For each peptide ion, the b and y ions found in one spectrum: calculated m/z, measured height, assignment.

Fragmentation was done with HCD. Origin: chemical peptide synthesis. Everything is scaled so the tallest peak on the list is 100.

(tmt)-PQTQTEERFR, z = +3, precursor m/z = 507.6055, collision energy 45
175.119:100 (y1)
239.648:26 (y3^2)
304.169:52 (y4^2)
322.187:55 (y2)
327.223:4 (b1)
455.282:95 (b2)
478.288:12 (y3)
483.244:4 (y7^2)
533.767:7 (y8^2)
556.329:38 (b3)
597.797:5 (y9^2)
600.315:6 (b8^2)
607.331:10 (y4)
684.388:15 (b4)
736.374:5 (y5)
785.435:6 (b5)
837.421:8 (y6)
1066.528:5 (y8)

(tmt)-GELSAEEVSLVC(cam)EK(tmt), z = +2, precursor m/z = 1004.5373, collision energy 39
287.192:24 (b1)
376.276:76 (y1)
416.234:100 (b2)
505.318:31 (y2)
529.318:51 (b3)
616.350:52 (b4)
665.349:79 (y3)
687.387:33 (b5)
764.417:40 (y4)
816.430:58 (b6)
877.501:20 (y5)
945.473:83 (b7)
964.534:44 (y6)
1044.541:40 (b8)
1063.602:19 (y7)
1131.573:41 (b9)
1192.645:12 (y8)
1244.657:14 (b10)
1321.687:8 (y9)
1343.726:16 (b11)
1392.724:8 (y10)
1479.756:9 (y11)
1503.756:3 (b12)
1592.840:3 (y12)

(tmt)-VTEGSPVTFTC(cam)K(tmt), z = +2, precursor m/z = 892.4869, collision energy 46
329.239:100 (b1)
376.276:42 (y1)
430.286:50 (b2)
536.306:36 (y2)
559.329:53 (b3)
616.350:57 (b4)
637.354:28 (y3)
703.382:60 (b5)
784.422:17 (y4)
800.435:8 (b6)
885.470:17 (y5)
899.504:11 (b7)
984.539:3 (y6)
1000.551:4 (b8)
1081.591:6 (y7)

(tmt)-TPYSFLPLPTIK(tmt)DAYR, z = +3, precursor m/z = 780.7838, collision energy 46
175.119:46 (y1)
331.218:100 (b1)
338.182:7 (y2)
409.219:64 (y3)
428.271:2 (b2)
524.246:6 (y4)
591.334:19 (b3)
596.848:8 (y8^2)
653.390:1 (y9^2)
678.366:49 (b4)
701.916:2 (y10^2)
825.434:27 (b5)
881.504:2 (y5)
938.518:8 (b6)
1035.571:3 (b7)
1095.636:2 (y7)
1148.655:1 (b8)
1192.689:9 (y8)

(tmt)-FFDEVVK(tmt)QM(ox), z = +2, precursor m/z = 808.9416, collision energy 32
166.053:1 (y1)
294.112:2 (y2)
377.239:43 (b1)
524.307:20 (b2)
639.334:100 (b3)
651.370:18 (y3)
662.389:82 (b7^2)
726.419:96 (b8^2)
750.438:13 (y4)
768.377:42 (b4)
849.507:7 (y5)
867.445:35 (b5)
966.513:30 (b6)
978.549:21 (y6)
1093.576:6 (y7)
1240.645:12 (y8)

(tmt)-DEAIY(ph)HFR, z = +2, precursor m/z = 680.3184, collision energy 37
175.119:100 (y1)
322.187:21 (y2)
345.197:68 (b1)
459.246:12 (y3)
474.240:32 (b2)
519.728:29 (b6^2)
545.277:33 (b3)
593.263:7 (b7^2)
658.361:43 (b4)
702.276:10 (y4)
815.360:10 (y5)
886.397:21 (y6)
901.391:24 (b5)
1015.440:13 (y7)
1038.449:9 (b6)
1185.518:13 (b7)

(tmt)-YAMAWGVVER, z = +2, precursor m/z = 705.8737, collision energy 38
175.119:100 (y1)
304.162:8 (y2)
393.234:44 (b1)
403.230:5 (y3)
464.271:45 (b2)
559.320:30 (y5)
595.311:31 (b3)
666.348:57 (b4)
745.399:14 (y6)
816.436:19 (y7)
852.428:11 (b5)
909.449:62 (b6)
947.477:16 (y8)
1008.517:22 (b7)
1018.514:35 (y9)
1107.586:5 (b8)
1236.628:6 (b9)

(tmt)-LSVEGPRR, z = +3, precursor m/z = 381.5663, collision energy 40
175.119:100 (y1)
214.640:3 (y3^2)
243.151:32 (y4^2)
343.254:42 (b1)
357.206:4 (y6^2)
400.722:9 (y7^2)
428.273:2 (y3)
430.286:75 (b2)
485.294:6 (y4)
529.355:14 (b3)
614.337:5 (y5)
658.397:4 (b4)
713.405:2 (y6)
715.419:1 (b5)
800.437:4 (y7)